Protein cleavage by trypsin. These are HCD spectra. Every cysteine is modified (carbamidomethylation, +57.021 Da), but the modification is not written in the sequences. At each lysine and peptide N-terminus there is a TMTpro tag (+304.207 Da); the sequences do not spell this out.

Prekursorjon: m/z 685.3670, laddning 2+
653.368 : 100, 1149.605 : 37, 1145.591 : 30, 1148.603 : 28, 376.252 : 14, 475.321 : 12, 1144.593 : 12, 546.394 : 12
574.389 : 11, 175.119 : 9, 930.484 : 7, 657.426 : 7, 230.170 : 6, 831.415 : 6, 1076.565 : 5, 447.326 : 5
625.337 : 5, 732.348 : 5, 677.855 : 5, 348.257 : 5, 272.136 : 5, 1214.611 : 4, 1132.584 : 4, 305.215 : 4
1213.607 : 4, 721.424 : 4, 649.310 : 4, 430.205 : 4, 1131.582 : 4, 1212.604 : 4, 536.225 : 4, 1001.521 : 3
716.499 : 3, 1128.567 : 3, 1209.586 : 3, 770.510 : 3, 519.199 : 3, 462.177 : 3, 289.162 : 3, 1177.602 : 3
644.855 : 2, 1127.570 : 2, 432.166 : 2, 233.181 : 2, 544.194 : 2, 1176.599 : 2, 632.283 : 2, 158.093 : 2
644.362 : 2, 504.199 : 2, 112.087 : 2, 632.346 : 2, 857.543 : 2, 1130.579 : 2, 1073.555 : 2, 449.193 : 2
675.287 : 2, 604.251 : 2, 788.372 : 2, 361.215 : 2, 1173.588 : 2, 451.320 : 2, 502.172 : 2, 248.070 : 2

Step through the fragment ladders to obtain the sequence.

The uncharged mass of the precursor at m/z 685.3670 (2+) is 1368.719 Da.

The y series goes from the C-terminus, and its starting value is water plus a proton (19.018):
y1 175.119: +156.101 = R
y2 289.162: +114.043 = N
y3 449.193: +160.031 = C(+57.02)
y4 536.225: +87.032 = S
y5 649.310: +113.085 = L/I
From the final y ion to the full peptide (MH+): 720.42 = a gap (residues unknown)

b ions: N-terminus first, starting mass one proton (1.007):
b1 376.252: +375.245 = A with the terminal +304.21
b2 475.321: +99.069 = V
b3 574.389: +99.068 = V
b4 721.424: +147.035 = M(+15.99)

The match is AVVM[Oxidation]ISCNR (calculated mass 1368.718 Da). Telling L from I takes more than these masses.

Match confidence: 99%
Peak annotations:
R-NH3 immonium 112.087
y1-NH3 158.093
y1 175.119
y2-NH3 272.136
y2 289.162
intact tag 305.215
a1 348.257
b1 376.252
y3-NH3 432.166
a2 447.326
y3 449.193
b2 475.321
y4-NH3 519.199
y4 536.225
a3 546.394
b3 574.389
y5-NH3 632.283
y5 649.310
prec-CH4SO++ 653.368
b4-CH4SO 657.426
b4 721.424
y6-CH4SO 732.348
b5-CH4SO 770.510
y7-CH4SO 831.415
b6-CH4SO 857.543
y8-CH4SO 930.484
b8-H2O 1177.602